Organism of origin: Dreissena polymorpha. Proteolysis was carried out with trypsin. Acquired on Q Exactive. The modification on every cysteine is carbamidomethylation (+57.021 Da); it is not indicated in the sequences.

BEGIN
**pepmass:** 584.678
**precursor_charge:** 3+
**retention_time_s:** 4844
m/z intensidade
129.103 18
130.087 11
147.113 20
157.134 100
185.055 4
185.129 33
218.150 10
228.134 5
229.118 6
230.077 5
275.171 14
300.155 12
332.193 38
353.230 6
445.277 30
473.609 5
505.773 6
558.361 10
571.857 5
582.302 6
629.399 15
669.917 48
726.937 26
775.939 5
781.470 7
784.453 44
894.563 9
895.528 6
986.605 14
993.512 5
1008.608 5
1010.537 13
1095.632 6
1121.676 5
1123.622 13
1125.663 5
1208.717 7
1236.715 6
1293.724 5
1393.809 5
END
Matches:
  ALDNPVRPFLAILGGAK, 99%
Modified residues: none; Elemental formula: C81H134N22O21; Backbone bonds with an ion: 13 of 16; Source protein: Phosphoglycerate kinase (DPMN_103136, A0A9D4H9A4); Order not fixed by the main ion series: A1-L2, P5-V6, P8-F9
Marked peaks: y1 +K = 147.113 | y2 +A = 218.150 | y3 +G = 275.171 | y4 +G = 332.193 | y5 +L = 445.277 | y6 +I = 558.361 | y7 +A = 629.399 | y10 +PFL = 986.605 | y11++ +R = 571.857 | y13++ +PV = 669.917 | y14++ +N = 726.937 | y15++ +D = 784.453 | b2 +AL = 185.129 | b3 +D = 300.155 | b9 = 1010.537 | b9++ = 505.773 | b10 +L = 1123.622 | y1-H2O = 129.103 | y1-NH3 = 130.087 | y15-NH3++ = 775.939 | b9-NH3 = 993.512 | a2 = 157.134 | a10 = 1095.632 | LGG internal = 228.134 | LD internal = 229.118 | DN internal = 230.077 | PVR internal = 353.230